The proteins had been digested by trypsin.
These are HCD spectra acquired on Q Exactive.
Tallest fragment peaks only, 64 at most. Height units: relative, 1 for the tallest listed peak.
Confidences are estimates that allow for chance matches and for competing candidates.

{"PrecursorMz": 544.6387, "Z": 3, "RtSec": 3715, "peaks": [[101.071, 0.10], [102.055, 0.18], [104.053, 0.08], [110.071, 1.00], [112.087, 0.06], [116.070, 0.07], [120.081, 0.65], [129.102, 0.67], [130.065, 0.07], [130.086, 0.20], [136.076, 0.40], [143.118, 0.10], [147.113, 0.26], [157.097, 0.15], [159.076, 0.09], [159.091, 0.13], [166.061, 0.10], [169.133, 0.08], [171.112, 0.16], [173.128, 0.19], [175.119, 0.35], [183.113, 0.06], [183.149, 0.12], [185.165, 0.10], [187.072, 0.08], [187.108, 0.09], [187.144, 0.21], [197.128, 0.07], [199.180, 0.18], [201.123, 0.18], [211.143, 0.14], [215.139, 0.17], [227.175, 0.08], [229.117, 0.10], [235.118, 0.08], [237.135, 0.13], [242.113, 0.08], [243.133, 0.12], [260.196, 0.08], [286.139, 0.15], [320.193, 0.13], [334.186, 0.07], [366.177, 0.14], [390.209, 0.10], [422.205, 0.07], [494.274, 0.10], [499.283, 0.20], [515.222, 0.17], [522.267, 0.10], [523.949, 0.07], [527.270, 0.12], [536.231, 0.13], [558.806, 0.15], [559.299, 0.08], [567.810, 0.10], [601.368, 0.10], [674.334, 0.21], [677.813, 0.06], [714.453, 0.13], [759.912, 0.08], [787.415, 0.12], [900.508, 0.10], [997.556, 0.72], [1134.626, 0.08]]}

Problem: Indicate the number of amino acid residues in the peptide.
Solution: 14 residues.

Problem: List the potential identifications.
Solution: LGVEVHPLIFHTNR
Confidence: almost certain

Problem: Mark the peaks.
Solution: 175.119 y1, 390.209 y3, 527.270 y4, 674.334 y5, 787.415 y6, 900.508 y7, 997.556 y8, 499.283 y8++, 1134.626 y9, 567.810 y9++, 759.912 y13++, 171.112 b2, 558.806 y9-H2O++, 559.299 y9-NH3++, 143.118 a2, 129.102 internal GV-CO, 157.097 internal GV, 183.149 internal PL-CO, 199.180 internal LI-CO, 201.123 internal VE-CO, 211.143 internal PL, 227.175 internal LI, 229.117 internal VE, 235.118 internal HP, 237.135 internal VH, 286.139 internal GVE, 334.186 internal VHP, 366.177 internal EVH, 102.055 E immonium, 110.071 H immonium, 112.087 R-NH3 immonium, 120.081 F immonium

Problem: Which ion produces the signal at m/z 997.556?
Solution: What appears at m/z 997.556 is y8, namely the last 8 residues (PLIFHTNR), charge 1+.